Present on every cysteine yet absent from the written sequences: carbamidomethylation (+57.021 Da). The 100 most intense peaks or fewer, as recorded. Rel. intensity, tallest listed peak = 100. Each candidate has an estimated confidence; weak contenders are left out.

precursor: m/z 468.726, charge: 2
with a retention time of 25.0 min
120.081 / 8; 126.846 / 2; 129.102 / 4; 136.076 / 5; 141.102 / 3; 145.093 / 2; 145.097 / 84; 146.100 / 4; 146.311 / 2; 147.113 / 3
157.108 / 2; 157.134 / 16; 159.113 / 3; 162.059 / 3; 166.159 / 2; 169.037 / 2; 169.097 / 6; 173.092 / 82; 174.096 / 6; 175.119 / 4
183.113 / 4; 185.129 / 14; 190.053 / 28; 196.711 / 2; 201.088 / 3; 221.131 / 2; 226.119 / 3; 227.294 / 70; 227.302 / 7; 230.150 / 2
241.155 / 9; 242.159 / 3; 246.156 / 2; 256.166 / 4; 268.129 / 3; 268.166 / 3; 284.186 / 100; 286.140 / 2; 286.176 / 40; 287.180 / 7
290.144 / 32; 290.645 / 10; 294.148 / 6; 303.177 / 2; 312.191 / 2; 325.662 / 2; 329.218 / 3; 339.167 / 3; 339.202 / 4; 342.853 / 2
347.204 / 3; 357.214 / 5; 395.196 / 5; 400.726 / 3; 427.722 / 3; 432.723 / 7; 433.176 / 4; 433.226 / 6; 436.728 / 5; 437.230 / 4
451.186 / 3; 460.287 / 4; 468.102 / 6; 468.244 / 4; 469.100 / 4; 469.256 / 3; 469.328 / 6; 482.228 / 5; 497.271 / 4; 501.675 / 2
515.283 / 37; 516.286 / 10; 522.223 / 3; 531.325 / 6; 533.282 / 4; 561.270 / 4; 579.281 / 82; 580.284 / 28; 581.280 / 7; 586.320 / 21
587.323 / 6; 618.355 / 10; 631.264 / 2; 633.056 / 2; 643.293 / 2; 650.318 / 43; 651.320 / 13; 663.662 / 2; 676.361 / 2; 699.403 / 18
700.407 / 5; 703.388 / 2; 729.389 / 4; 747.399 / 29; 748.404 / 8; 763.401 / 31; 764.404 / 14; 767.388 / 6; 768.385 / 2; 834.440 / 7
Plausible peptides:
- [Acetyl]-M[Oxidation]ESALTAR (90%)
Modifications: acetylation on the N-terminus and oxidation on M1 | Elemental formula: C37H65N11O15S | Calculated mass: 935.4382 Da | Matched intensity: 10% | Protein: Unconventional myosin-Ic (MYO1C, O00159) | Position in protein: 36-43 | Species: Homo sapiens | Neutral mass: 935.437 Da | Order not shown by the fragments: none
Identified fragments: 747.399 [y7] | 190.053 [b1] | 618.355 [y6] | 748.404 [y7+i] | 531.325 [y5] | 436.728 [prec-CH4SO²⁺] | 437.230 [prec-CH4SO²⁺+i] | 175.119 [y1] | 729.389 [y7-H2O] | 460.287 [y4] | 162.059 [a1] | 347.204 [y3] | 246.156 [y2] | 157.108 [y1-H2O]

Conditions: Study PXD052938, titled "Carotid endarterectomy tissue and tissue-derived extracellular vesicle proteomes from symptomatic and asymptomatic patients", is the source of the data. Sampled organism(s): Homo sapiens. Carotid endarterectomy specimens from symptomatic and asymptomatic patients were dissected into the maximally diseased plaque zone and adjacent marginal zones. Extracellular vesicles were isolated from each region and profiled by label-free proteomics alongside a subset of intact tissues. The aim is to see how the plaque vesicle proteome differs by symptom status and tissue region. The digest was prepared with trypsin. Instrument: Orbitrap Exploris 480 (fragmentation by HCD).